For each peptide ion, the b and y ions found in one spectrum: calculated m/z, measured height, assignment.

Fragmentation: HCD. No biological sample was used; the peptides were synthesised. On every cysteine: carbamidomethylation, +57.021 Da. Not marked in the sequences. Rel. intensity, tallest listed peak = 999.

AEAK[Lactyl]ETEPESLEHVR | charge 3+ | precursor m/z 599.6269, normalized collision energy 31
175.12=650 y1
201.09=533 b2
206.13=30 y3++
272.12=222 b3
274.19=271 y2
327.19=159 y5++
411.25=157 y3
435.23=45 y7++
483.75=999 y8++
529.24=60 b9++
540.29=292 y4
598.80=810 y10++
629.30=310 b11++
663.32=52 y11++
740.40=323 y6
762.35=68 b13++
763.38=122 y12++
798.90=362 y13++
831.37=175 b7
966.50=550 y8
1095.54=134 y9
1196.59=160 y10
1325.63=113 y11

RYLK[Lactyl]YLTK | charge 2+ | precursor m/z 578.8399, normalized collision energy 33
147.11=543 y1
248.16=666 y2
317.19=370 b4++
320.17=19 b2
361.24=112 y3
398.72=78 b5++
433.26=131 b3
455.26=45 b6++
505.79=157 b7++
524.31=115 y4
633.37=627 b4
724.42=50 y5
796.44=999 b5
909.52=756 b6
1000.57=32 y7
1010.57=343 b7

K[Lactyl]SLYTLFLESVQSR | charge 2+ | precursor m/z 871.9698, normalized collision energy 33
175.12=999 y1
288.16=433 b2
401.24=577 b3
564.30=223 b4
576.31=347 y5
705.35=304 y6
818.44=508 y7
965.51=559 y8
1038.59=138 b8
1078.59=421 y9
1179.64=691 y10
1342.70=406 y11

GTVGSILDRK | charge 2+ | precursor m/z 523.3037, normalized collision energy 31
147.11=999 y1
159.08=378 b2
258.14=272 b3
303.21=197 y2
315.17=190 b4
394.73=22 y7++
402.20=58 b5
418.24=133 y3
444.27=484 y8++
531.32=245 y4
628.37=121 b7
644.41=162 y5
731.44=209 y6
788.46=707 y7
887.53=107 y8

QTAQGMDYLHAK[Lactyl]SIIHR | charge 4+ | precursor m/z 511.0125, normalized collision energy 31
175.12=999 y1
230.11=34 b2
413.25=13 y6++
425.26=57 y3
429.21=9 b4
486.23=44 b5
517.30=237 y8++
519.27=24 y12+++
538.35=21 y4
573.84=86 y9++
625.38=60 y5
655.37=122 y10++
712.89=245 y11++
752.35=21 b13++
778.41=41 y12++
806.92=47 y13++
825.49=36 y6
896.53=98 y7

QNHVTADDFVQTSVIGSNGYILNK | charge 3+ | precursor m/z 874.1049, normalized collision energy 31
147.11=999 y1
244.17=262 y4++
261.16=434 y2
374.24=842 y3
380.17=27 b3
441.19=400 b8++
454.75=74 y8++
479.24=404 b4
483.26=237 y9++
487.32=504 y4
514.73=244 b9++
564.26=374 b10++
580.28=80 b5
628.29=229 b11++
678.81=130 b12++
683.37=102 y13++
707.41=663 y6
766.35=126 b7
821.45=226 y7
881.37=226 b8
908.48=860 y8
965.51=648 y9
1028.44=556 b9
1071.54=31 y20++
1078.59=523 y10
1127.51=320 b10
1177.66=45 y11
1180.58=72 b22++
1264.69=167 y12
1365.74=194 y13
1542.72=26 b14

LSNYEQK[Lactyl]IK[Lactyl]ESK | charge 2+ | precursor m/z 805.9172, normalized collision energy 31
147.11=471 y1
201.12=328 b2
234.14=496 y2
315.17=234 b3
363.19=442 y3
478.23=260 b4
563.30=999 y4
607.27=26 b5
648.84=81 y9++
676.39=484 y5
735.33=53 b6
876.50=359 y6
1004.56=403 y7
1133.60=476 y8
1296.67=91 y9
1377.69=40 b10
1410.71=49 y10

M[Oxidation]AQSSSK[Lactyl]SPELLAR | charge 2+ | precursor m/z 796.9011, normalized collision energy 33
175.12=410 y1
219.08=251 b2
246.16=208 y2
347.14=468 b3
359.24=176 y3
434.17=114 b4
448.19=22 b8++
472.32=157 y4
698.42=778 y6
785.45=821 y7
985.57=422 y8
992.44=26 b9
1072.60=631 y9
1159.63=717 y10
1234.56=31 b11
1246.66=999 y11
1374.72=232 y12
1445.76=81 y13

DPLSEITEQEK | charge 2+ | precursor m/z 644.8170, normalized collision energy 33
147.11=317 y1
213.09=449 b2
276.16=57 y2
326.17=242 b3
404.21=126 y3
413.20=80 b4
533.26=100 y4
542.25=90 b5
634.30=367 y5
747.39=260 y6
876.43=237 y7
963.46=999 y8
1076.55=228 y9

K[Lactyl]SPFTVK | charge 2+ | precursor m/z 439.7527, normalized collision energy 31
147.11=249 y1
246.18=99 y2
288.16=234 b2
296.18=79 y5++
339.69=3 y6++
347.23=144 y3
385.21=23 b3
494.30=94 y4
532.28=27 b4
591.35=999 y5
633.32=21 b5
678.38=345 y6
732.39=7 b6